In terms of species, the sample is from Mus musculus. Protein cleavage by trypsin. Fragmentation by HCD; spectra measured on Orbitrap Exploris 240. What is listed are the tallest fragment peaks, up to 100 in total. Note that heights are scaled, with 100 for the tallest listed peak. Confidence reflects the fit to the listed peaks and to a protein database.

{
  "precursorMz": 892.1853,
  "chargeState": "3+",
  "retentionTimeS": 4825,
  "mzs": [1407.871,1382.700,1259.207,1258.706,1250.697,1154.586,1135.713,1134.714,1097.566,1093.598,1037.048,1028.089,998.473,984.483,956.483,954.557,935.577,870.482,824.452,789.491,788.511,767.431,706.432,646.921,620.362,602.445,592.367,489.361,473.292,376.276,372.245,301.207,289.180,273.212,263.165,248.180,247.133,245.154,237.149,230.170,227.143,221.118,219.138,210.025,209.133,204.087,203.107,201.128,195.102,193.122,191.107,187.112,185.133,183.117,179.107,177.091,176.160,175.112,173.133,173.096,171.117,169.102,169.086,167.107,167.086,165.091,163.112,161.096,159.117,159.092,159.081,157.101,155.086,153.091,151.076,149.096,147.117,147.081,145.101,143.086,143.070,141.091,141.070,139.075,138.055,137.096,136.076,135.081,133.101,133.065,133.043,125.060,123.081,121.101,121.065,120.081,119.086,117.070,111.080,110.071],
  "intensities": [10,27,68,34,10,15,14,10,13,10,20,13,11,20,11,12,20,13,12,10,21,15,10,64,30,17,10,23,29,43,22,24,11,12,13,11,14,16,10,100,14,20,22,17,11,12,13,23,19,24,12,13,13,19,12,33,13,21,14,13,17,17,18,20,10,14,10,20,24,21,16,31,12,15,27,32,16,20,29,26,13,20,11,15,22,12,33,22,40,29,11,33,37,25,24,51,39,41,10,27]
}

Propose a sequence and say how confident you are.
[TMT6plex]-AATFFGC[Carbamidomethyl]IGIDK[TMT6plex]FGEILK[TMT6plex] 0.99

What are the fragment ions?
- imm(F), 120.081
- imm(C(cam)), 133.043
- whole tag, 230.170
- a(1), 273.212
- b(1), 301.207
- b(2), 372.245
- y(1), 376.276
- b(3), 473.292
- y(2), 489.361
- a(4), 592.367
- y(3), 602.445
- b(4), 620.362
- y(7)²⁺, 646.921
- b(5), 767.431
- y(5), 788.511
- y(10)²⁺, 789.491
- b(6), 824.452
- b(12)²⁺, 870.482
- y(6), 935.577
- y(13)²⁺, 954.557
- a(7), 956.483
- b(7), 984.483
- y(14)²⁺, 1028.089
- b(15)²⁺, 1037.048
- b(16)²⁺, 1093.598
- b(8), 1097.566
- b(9), 1154.586
- b(11), 1382.700
- y(8), 1407.871

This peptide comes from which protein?
Adenosine kinase (Adk, P55264), residues 99 to 116.

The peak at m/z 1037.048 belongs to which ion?
Identity of m/z 1037.048: b(15)²⁺ - the first 15 residues (AATFFGCIGIDKFGE), charge 2+.

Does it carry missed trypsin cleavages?
The enzyme failed to cut after K12, giving a count of 1.